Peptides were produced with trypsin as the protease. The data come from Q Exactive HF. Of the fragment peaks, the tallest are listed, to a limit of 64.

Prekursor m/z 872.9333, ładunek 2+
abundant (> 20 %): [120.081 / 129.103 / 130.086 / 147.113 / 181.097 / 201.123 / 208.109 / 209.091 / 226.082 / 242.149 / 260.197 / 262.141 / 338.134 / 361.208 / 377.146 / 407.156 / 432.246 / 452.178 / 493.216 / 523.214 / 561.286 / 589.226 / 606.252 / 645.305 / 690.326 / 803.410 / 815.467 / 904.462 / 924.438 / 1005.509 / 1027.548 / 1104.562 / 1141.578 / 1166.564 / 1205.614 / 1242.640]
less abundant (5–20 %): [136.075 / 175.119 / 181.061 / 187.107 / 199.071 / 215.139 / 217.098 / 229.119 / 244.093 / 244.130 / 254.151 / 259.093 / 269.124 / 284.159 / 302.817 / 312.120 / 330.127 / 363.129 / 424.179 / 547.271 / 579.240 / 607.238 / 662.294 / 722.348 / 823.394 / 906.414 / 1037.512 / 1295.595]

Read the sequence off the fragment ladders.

For the precursor at m/z 872.9333 in charge state 2+, the neutral mass is 1743.852 Da.

y ladder as read from the C-terminus, with water plus a proton (19.018) as the base:
y1 147.113: +128.095 = K
y2 262.141: +115.028 = D
y3 361.208: +99.067 = V
y4 432.246: +71.038 = A
y5 561.286: +129.040 = E
y6 690.326: +129.040 = E
y7 803.410: +113.084 = L/I
y8 904.462: +101.052 = T
y9 1005.509: +101.047 = T
y10 1104.562: +99.053 = V
y11 1205.614: +101.052 = T
Step from the final y ion to the whole peptide (MH+): 539.25 = a gap, left open

Reading, N- to C-terminus: (539.25 Da)TVTTLEEAVDK (unresolved stretches are given as masses). L is written for L/I.

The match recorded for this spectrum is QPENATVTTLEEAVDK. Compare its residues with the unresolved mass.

539.25 = QPENA (calculated 539.234)
Its calculated mass is 1743.853 Da, and the precursor gives 1743.852.

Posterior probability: 0.99
Peak identities:
ion	m/z
y2	262.14
b5-NH3	523.21
b2-NH3	209.09
y4	432.25
y1	147.11
y9	1005.51
b2-H2O	208.11
y1-H2O	129.10
b4-NH3	452.18
y1-NH3	130.09
y3	361.21
internal EN-H2O	226.08
y6	690.33
y10	1104.56
y5	561.29
internal TV	201.12
y11	1205.61
b9-H2O	924.44
y8	904.46
b3-NH3	338.13
b11-H2O	1166.56
y7	803.41
internal EN	244.09
internal EE	259.09
b7-H2O	722.35
internal EEA	330.13
y2-H2O	244.13
b10-H2O	1037.51
b8-H2O	823.39
internal TL	215.14
b12-H2O	1295.60
internal EEA-H2O	312.12